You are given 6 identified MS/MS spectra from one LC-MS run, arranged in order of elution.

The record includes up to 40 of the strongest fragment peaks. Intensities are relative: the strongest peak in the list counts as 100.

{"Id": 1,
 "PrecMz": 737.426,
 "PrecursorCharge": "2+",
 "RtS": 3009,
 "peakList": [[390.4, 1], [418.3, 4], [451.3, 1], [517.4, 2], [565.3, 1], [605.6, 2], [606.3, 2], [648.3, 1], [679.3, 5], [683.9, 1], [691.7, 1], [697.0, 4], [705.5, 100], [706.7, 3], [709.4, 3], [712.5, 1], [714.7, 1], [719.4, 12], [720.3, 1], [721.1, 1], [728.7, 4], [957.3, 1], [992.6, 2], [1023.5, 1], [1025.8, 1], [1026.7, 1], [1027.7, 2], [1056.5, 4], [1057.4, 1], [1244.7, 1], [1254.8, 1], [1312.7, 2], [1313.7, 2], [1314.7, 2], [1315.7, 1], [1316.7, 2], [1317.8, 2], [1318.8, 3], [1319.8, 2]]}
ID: [+304.2071]-IVMNM[+15.9949]NK[+304.2071], probable, 85%; else something else, outside chance, 15%
Monoisotopic mass: 1472.8340 Da | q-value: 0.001 | Order taken from the database: V2-N6
Interpreted peaks:
b1: 418.3
y6: 1056.5
y1: 451.3
y6 iso1: 1057.4
b6: 1023.5

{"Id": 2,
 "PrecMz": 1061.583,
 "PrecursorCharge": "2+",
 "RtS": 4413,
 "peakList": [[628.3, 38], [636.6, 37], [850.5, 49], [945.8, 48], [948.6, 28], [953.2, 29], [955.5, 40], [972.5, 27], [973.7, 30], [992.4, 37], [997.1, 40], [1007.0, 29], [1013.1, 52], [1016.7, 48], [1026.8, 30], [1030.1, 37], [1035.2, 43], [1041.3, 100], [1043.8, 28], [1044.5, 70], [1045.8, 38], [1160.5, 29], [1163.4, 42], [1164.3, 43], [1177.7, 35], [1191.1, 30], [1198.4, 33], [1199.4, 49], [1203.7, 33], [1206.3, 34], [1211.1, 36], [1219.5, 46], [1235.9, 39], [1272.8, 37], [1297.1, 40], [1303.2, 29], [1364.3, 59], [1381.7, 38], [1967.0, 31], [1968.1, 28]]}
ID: [+304.2071]-YC[+57.0215]LFGNNVTLANK[+304.2071], probable, 90%
Monoisotopic mass: 2121.1538 Da | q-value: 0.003 | Order taken from the database: Y1-C2, F4-G5, N6-V8, T9-L10, A11-K13
Interpreted peaks:
y5: 850.5
b2: 628.3
y10: 1381.7
y3: 636.6
b8: 1272.8
y8: 1177.7
y8-NH3: 1160.5

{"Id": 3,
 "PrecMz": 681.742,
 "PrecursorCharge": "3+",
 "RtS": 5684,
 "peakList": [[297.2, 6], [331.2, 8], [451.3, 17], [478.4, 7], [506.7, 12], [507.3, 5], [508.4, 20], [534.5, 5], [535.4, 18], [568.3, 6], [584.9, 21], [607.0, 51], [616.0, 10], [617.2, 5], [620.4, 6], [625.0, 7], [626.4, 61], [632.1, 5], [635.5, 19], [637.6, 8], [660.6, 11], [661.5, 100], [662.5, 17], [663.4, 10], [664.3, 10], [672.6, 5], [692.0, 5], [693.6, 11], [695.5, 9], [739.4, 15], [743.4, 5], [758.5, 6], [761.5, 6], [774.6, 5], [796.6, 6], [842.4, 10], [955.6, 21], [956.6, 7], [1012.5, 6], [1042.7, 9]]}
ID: [+304.2071]-ENFFLGGVTLPLK[+304.2071], secure, 99%
Monoisotopic mass: 2042.2061 Da | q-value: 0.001 | Order taken from the database: E1-F3, P11-L12
Interpreted peaks:
y3: 661.5
b9-H2O++: 626.4
b5: 955.6
b8++: 584.9
b9++: 635.5
b7++: 535.4
y1: 451.3
y3 iso1: 662.5
y11-H2O++: 739.4
b6++: 506.7
b4: 842.4
b3: 695.5
y3++: 331.2
b5 iso1: 956.6
b6: 1012.5
y12-H2O++: 796.6
b10++: 692.0
y4: 774.6

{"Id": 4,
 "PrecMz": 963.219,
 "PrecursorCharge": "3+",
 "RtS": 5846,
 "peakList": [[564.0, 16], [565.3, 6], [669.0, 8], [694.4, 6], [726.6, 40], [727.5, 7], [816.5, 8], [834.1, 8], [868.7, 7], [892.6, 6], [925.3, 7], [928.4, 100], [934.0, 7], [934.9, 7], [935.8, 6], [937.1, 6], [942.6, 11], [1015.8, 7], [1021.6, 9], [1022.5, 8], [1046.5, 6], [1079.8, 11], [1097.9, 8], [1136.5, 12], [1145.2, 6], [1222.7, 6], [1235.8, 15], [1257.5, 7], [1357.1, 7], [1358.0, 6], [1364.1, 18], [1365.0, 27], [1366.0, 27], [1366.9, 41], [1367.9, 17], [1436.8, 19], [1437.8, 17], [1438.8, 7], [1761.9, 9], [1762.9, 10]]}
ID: [+304.2071]-LFEK[+304.2071]PLDSQSIYQLIEISR, secure, 99%
Monoisotopic mass: 2886.6352 Da | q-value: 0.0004 | Order taken from the database: P5-L6, S8-Q9, S10-I11, I15-E16, I17-S18
Interpreted peaks:
b7++: 726.6
y12: 1436.8
y12 iso1: 1437.8
b4++: 564.0
y18++: 1235.8
b14++: 1136.5
b13++: 1079.8
y15 iso1: 1762.9
y8: 1021.6
y15: 1761.9
y16++: 1097.9
b6++: 669.0
b9++: 834.1
b12++: 1015.8
b10-H2O++: 868.7
b16++: 1257.5
b11++: 934.0
b18++: 1357.1
b3: 694.4
b2: 565.3

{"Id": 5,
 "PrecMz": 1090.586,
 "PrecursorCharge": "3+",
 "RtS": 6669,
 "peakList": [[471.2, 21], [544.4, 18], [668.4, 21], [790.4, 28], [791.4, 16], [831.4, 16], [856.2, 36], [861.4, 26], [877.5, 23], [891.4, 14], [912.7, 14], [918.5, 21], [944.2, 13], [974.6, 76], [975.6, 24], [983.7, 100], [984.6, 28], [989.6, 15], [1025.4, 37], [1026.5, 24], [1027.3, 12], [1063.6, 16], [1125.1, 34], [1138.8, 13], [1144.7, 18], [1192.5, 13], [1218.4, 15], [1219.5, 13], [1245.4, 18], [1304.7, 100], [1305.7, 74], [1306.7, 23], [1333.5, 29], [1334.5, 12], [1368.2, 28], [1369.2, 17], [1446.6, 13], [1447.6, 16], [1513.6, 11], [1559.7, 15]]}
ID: [+304.2071]-LSTAIALIGC[+57.0215]PPLVLLDEPTTGM[+15.9949]DPQAR, probable, 90%
Monoisotopic mass: 3268.7372 Da | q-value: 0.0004 | Order taken from the database: L1-I5, P11-V14, E18-T20, T21-D24, P25-R28
Interpreted peaks:
b10: 1304.7
y18++: 983.7
b7: 974.6
b10 iso1: 1305.7
b14++: 856.2
y12: 1333.5
b5: 790.4
b6: 861.4
b7 iso1: 975.6
y16-H2O++: 877.5
y4: 471.2
b9: 1144.7
b8++: 544.4
b5 iso1: 791.4
y19++: 1063.6
y14: 1559.7
y11: 1218.4
y8: 891.4
b15++: 912.7
y11 iso1: 1219.5
y13: 1446.6
y12 iso1: 1334.5

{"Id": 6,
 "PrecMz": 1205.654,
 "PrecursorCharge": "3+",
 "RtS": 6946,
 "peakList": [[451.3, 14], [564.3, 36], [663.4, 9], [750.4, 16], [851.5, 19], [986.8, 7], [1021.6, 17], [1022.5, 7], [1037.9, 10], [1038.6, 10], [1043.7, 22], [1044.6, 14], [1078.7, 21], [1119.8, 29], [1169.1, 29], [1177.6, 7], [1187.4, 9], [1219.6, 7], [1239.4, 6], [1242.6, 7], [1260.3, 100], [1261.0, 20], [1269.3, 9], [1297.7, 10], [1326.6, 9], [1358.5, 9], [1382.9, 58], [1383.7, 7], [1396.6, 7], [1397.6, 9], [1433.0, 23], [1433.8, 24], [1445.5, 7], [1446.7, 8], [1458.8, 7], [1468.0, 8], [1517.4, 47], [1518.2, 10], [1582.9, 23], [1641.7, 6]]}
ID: [+304.2071]-YLYENLEESPVQYAAYVTVGGITSVIK[+304.2071], probable, 90%
Monoisotopic mass: 3613.9417 Da | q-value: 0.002 | Order taken from the database: Y1-E8, S9-V11, Q12-A15
Interpreted peaks:
b19-H2O++: 1260.3
b22++: 1382.9
b25-H2O++: 1517.4
y2: 564.3
b17++: 1169.1
b16++: 1119.8
b26++: 1582.9
b23++: 1433.0
y8: 1078.7
y5: 851.5
y7: 1021.6
y4: 750.4
y1: 451.3
b20++: 1297.7
b15++: 1037.9
y3: 663.4
b21++: 1326.6
b8: 1358.5
b19++: 1269.3
y9: 1177.6
b18++: 1219.6
y7 iso1: 1022.5
b11: 1641.7

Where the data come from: Species of origin: Homo sapiens. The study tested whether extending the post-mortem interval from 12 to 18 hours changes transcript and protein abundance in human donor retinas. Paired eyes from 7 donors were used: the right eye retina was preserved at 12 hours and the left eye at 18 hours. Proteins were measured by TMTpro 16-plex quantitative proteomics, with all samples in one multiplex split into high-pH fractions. The digestion used trypsin. Instrument and fragmentation method: Orbitrap Eclipse, CID. Fragments were measured at unit resolution, so match them within 0.5 m/z.